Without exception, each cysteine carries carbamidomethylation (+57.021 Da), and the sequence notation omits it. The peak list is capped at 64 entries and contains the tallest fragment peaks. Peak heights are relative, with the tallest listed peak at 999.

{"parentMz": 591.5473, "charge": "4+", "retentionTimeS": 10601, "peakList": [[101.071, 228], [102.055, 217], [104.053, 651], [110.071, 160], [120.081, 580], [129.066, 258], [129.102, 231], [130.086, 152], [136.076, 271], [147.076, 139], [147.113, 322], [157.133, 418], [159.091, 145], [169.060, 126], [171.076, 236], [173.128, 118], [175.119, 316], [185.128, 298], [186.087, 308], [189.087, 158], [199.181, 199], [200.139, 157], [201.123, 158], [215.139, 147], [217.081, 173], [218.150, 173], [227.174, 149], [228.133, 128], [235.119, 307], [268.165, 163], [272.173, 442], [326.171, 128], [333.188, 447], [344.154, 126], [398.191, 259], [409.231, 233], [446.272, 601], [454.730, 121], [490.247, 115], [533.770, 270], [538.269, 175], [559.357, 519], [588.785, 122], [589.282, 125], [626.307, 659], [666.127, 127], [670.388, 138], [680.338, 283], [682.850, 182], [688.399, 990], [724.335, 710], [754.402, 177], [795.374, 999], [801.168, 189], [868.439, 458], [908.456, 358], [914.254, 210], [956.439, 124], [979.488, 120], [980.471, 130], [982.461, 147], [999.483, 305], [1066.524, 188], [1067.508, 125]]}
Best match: LPDLSLDNMIGQSAIAGEEHPR
Match confidence: secure
PTMs: none; Error: +0.6 ppm; Share of listed intensity explained: 57%; Taxon: Homo sapiens; Observed mass: 2362.160 Da
What each peak is: 175.119 [y1+] | 272.173 [y2+] | 409.231 [y3+] | 538.269 [y4+] | 724.335 [y6+] | 795.374 [y7+] | 398.191 [y7++] | 908.456 [y8+] | 454.730 [y8++] | 979.488 [y9+] | 490.247 [y9++] | 1066.524 [y10+] | 533.770 [y10++] | 626.307 [y12++] | 682.850 [y13++] | 326.171 [b3+] | 754.402 [b7+] | 868.439 [b8+] | 999.483 [b9+] | 588.785 [y11-H2O++] | 589.282 [y11-NH3++] | 982.461 [b9-NH3+] | 129.066 [internal AG] | 157.133 [internal AI-CO] | 173.128 [internal LS-CO] | 185.128 [internal AI] | 186.087 [internal GQ] | 201.123 [internal LS] | 235.119 [internal HP] | 344.154 [internal GQSA] | 101.071 [imm. Q] | 102.055 [imm. E] | 104.053 [imm. M] | 110.071 [imm. H]

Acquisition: Organism: Homo sapiens. Sample conditions: material: colorectal tissue, microdissected cells (FFPE); clinical group: adenoma. Proteolysis was carried out with trypsin. MS/MS fragmentation: HCD.